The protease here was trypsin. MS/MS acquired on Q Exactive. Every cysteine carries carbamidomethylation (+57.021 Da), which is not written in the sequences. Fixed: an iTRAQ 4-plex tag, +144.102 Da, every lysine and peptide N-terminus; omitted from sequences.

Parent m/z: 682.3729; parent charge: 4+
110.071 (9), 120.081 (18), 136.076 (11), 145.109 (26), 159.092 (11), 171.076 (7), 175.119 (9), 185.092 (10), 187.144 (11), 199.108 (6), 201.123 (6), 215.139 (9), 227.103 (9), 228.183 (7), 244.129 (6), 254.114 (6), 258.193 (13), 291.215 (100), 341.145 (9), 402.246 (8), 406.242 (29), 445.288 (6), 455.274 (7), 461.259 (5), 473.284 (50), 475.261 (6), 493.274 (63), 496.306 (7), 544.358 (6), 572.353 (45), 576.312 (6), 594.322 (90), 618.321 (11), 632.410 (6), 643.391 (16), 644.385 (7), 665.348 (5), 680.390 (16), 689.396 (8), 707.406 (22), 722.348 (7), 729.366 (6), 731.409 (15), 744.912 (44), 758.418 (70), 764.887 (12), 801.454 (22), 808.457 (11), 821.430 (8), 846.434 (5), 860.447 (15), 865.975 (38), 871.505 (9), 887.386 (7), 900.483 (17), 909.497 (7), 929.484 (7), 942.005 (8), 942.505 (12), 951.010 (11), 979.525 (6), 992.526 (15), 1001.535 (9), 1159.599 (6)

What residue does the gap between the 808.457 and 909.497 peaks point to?
The gap comes to 101.040. The residue that fits is threonine (T), residue mass 101.048.

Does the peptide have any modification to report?
Modifications to report: none.

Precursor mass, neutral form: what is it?
Mass (neutral) 2725.462 Da, computed as (m/z − 1.00728) × 4.

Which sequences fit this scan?
LSQVADISEKELESTTLTSDK - very high, 99%

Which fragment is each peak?
145.109	tag ion
187.144	internal TL-CO
201.123	internal IS
215.139	internal TL
258.193	b1
291.215	y1
402.246	internal EK
406.242	y2
445.288	a3
455.274	b3-H2O
473.284	b3
475.261	y3-H2O
493.274	y3
544.358	a4
572.353	b4
576.312	y4-H2O
594.322	y4
618.321	internal SEKE
643.391	b5
680.390	b10^2+
689.396	y5-H2O
707.406	y5
744.912	b11^2+
758.418	b6
801.454	b12^2+
808.457	y6
865.975	b13^2+
871.505	b7
900.483	b14-H2O^2+
909.497	y7
951.010	b15-H2O^2+
1001.535	b16-H2O^2+

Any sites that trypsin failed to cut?
1, located after K10.

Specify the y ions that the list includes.
y1, y2, y3, y4, y5, y6 and y7.